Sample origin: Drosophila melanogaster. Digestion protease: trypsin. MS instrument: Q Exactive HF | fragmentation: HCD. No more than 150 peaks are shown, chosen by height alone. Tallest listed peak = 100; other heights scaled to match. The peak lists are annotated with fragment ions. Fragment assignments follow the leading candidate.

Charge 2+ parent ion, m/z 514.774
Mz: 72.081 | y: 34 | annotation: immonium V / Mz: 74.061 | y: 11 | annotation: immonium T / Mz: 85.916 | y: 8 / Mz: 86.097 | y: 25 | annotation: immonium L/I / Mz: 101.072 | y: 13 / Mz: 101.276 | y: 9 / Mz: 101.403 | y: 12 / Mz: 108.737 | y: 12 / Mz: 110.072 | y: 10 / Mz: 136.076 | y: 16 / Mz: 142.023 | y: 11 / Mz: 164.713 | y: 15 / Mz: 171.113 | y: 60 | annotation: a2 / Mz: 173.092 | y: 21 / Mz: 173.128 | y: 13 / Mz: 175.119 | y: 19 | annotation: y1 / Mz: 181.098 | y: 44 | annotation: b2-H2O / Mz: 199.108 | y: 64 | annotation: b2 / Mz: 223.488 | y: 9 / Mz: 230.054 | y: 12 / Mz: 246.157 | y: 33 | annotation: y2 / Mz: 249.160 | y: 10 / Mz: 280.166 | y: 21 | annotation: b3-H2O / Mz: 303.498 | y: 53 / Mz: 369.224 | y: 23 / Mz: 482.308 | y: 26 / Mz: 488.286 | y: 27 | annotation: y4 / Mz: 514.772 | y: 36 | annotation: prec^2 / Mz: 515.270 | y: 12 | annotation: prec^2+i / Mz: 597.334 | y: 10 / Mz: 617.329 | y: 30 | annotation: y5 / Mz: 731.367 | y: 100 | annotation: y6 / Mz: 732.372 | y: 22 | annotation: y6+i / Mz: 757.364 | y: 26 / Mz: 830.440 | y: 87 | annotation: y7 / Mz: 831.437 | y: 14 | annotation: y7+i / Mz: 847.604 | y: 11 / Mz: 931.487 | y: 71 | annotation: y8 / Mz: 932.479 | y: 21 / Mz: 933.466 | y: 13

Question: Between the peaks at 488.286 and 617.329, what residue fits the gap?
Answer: The gap is 129.043, which matches glutamate (E), residue mass 129.043.

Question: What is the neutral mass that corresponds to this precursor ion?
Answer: Taking the proton mass 1.00728 off the m/z and then multiplying by 2 gives 1027.533 Da.

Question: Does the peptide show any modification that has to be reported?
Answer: No.

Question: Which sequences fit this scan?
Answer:
* PTVNELEAR	near certain

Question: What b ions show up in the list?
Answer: b2.